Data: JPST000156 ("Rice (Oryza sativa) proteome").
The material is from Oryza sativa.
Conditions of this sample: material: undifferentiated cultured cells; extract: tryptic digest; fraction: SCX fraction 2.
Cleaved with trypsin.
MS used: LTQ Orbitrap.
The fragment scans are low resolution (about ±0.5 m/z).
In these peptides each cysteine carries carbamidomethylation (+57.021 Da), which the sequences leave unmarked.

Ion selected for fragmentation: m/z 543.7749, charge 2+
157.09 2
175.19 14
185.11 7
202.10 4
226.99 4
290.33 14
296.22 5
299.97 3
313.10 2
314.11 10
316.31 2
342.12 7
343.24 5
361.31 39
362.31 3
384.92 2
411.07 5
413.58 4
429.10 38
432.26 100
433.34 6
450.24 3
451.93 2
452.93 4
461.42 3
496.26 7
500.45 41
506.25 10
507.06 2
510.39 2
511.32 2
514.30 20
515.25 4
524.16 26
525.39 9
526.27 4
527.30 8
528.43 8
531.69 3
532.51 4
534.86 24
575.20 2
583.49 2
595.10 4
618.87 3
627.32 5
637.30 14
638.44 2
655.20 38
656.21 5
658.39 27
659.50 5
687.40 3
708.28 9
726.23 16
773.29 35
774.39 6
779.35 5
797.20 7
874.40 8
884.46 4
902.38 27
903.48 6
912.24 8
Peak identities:
175.19,y1 +R
290.33,y2 +D
361.31,y3 +A
432.26,y4 +A
658.39,y6 +IL
773.29,y7 +D
902.38,y8 +E
500.45,y9++ +P
185.11,b2 +SP
314.11,b3 +E
429.10,b4 +D
655.20,b6 +IL
726.23,b7 +A
527.30,y5-H2O
296.22,b3-H2O
411.07,b4-H2O
524.16,b5-H2O
637.30,b6-H2O
708.28,b7-H2O
779.35,b8-H2O
514.30,a5
627.32,a6
534.86,parent-H2O++
362.31,y3 iso1
433.34,y4 iso1
638.44,b6-H2O iso1
656.21,b6 iso1
659.50,y6 iso1
774.39,y7 iso1
903.48,y8 iso1
ID: SPEDILAADR
Probability: 99%
Theoretical neutral mass: 1085.5353 Da
Order not fixed by the main ion series: none